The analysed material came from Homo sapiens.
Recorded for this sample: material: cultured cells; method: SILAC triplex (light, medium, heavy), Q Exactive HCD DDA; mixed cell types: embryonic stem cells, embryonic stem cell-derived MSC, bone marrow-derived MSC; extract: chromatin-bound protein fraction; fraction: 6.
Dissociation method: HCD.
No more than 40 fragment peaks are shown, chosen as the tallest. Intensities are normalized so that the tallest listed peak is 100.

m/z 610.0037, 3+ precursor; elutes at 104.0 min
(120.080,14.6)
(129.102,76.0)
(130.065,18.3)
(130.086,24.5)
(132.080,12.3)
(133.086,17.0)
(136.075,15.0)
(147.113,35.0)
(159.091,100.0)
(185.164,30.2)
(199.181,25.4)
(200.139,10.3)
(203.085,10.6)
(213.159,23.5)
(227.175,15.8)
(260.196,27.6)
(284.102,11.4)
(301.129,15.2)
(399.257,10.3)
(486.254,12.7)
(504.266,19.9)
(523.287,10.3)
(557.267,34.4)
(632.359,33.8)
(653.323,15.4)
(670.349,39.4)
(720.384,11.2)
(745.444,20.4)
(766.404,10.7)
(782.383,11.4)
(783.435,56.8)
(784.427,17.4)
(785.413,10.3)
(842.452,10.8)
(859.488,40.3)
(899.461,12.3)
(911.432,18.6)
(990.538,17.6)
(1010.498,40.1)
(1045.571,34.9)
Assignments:
| m/z | ion |
|---|---|
| 129.102 | y1-H2O |
| 130.086 | y1-NH3 |
| 147.113 | y1 |
| 159.091 | immonium W |
| 199.181 | internal-LI-CO |
| 200.139 | b2 |
| 227.175 | internal-LI |
| 260.196 | y2 |
| 301.129 | internal-WN |
| 486.254 | y4-H2O |
| 504.266 | y4 |
| 523.287 | y8^2 |
| 557.267 | b5 |
| 632.359 | y5 |
| 653.323 | b6-NH3 |
| 670.349 | b6 |
| 720.384 | b12^2 |
| 745.444 | y6 |
| 766.404 | b7-NH3 |
| 783.435 | b7 |
| 859.488 | y7 |
| 1045.571 | y8 |
Suggested sequence: KAQNDLIWNIKDELK
Est. probability: 99%
Other contenders: none
PTMs: none
Molecular formula: C82H134N22O25
Error: +0.1 ppm
Intensity explained: 69%
Measured neutral mass: 1826.989 Da